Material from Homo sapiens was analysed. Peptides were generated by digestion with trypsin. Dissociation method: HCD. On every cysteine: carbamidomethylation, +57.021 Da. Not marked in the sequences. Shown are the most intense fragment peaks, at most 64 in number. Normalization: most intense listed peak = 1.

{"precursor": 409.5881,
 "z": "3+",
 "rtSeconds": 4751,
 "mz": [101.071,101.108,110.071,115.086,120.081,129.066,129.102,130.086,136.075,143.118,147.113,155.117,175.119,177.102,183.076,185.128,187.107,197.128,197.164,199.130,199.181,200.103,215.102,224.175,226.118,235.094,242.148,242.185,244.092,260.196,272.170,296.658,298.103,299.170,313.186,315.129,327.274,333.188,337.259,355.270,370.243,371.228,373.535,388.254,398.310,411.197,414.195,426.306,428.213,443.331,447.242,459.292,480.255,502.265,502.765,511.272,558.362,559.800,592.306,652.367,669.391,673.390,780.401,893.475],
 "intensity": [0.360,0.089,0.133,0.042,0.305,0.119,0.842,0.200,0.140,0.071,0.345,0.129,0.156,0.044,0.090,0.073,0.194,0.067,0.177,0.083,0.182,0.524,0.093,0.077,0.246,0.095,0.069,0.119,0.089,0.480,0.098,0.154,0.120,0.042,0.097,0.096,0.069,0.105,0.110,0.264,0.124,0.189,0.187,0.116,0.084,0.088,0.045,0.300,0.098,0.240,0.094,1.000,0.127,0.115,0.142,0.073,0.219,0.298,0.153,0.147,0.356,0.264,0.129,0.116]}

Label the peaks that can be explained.
147.113 y1 +K
260.196 y2 +L
388.254 y3 +Q
459.292 y4 +A
558.362 y5 +V
673.390 y6 +D
242.185 b2 +KI
355.270 b3 +L
426.306 b4 +A
669.391 b6 +QD
129.102 y1-H2O
130.086 y1-NH3
370.243 y3-H2O
371.228 y3-NH3
224.175 b2-H2O
337.259 b3-H2O
652.367 b6-NH3
101.108 a1
327.274 a3
398.310 a4
299.170 internal VAQ
313.186 internal LAQ
315.129 internal AQD
414.195 internal AQDV
428.213 internal LAQD
101.071 imm. Q

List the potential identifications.
- KILAQDVAQLK (99%)

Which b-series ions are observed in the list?
b2, b3, b4 and b6.